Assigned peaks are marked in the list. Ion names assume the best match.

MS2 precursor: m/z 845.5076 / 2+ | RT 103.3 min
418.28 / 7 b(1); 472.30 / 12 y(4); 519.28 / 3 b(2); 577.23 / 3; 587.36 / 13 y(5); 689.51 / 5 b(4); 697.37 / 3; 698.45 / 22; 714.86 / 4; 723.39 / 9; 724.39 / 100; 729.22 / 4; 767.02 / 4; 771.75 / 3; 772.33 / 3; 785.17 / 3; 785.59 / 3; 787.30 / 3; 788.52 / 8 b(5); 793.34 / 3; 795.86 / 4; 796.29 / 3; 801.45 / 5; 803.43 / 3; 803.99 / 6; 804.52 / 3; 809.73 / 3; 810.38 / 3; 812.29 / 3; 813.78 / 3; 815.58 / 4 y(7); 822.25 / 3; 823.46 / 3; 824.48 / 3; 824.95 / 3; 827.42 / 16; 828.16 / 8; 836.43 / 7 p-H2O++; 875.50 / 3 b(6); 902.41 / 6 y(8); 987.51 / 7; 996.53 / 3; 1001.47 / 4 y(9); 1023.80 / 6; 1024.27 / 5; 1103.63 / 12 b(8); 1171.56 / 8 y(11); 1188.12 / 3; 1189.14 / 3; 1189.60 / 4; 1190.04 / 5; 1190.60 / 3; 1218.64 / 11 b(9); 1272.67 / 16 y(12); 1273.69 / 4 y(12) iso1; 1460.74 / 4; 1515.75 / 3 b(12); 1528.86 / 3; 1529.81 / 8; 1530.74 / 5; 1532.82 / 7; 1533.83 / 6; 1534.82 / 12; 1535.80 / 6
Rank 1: [TMTpro]-LTGLVSLDDLLAR
How sure: very high
Modified residues: a TMTpro tag on the N-terminus
Backbone bonds with an ion: 8 of 12
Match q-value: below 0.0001
Protein match: Magnesium and cobalt efflux protein CorC (KY5_0810, A0A291Q2T9)
Residues: 320-332
Species: Streptomyces formicae
Observed mass: 1689.001 Da

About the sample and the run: The analysed material came from Streptomyces formicae. Sample conditions: material: whole-cell biomass; medium: SFM agar; time: 5 days growth. Enzyme used for proteolysis: trypsin. Note that the data were acquired on Orbitrap Eclipse with CID fragmentation. Expect fragment mass errors of up to 0.5 m/z.